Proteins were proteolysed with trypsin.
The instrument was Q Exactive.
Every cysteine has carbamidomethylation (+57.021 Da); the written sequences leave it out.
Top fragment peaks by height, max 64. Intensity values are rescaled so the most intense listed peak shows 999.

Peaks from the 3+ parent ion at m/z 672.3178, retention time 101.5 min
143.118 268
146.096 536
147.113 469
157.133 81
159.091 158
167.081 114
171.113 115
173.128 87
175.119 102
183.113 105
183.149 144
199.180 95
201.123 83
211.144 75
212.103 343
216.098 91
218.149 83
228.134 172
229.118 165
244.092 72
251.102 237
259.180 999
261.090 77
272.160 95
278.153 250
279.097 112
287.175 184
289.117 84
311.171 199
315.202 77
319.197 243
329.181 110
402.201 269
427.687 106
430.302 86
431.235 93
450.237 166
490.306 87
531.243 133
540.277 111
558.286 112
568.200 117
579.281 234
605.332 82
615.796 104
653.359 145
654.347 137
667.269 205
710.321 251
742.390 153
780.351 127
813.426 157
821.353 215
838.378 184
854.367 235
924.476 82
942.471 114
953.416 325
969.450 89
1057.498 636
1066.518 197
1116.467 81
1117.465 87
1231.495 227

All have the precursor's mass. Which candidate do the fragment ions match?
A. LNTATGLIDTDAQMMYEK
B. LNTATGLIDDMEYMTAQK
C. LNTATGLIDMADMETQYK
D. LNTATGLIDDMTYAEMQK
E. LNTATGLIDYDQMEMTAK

Choose E, LNTATGLIDYDQMEMTAK.

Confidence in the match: secure
Peaks accounted for: {"147.11": "y1", "218.15": "y2", "319.20": "y3", "450.24": "y4", "579.28": "y5", "710.32": "y6", "838.38": "y7", "1116.47": "y9", "1231.50": "y10", "228.13": "b2", "329.18": "b3", "558.29": "b6", "201.12": "y2-NH3", "821.35": "y7-NH3", "311.17": "b3-H2O", "540.28": "b6-H2O", "653.36": "b7-H2O", "654.35": "b7-NH3", "272.16": "int(TGL)", "1117.47": "y9 iso1"}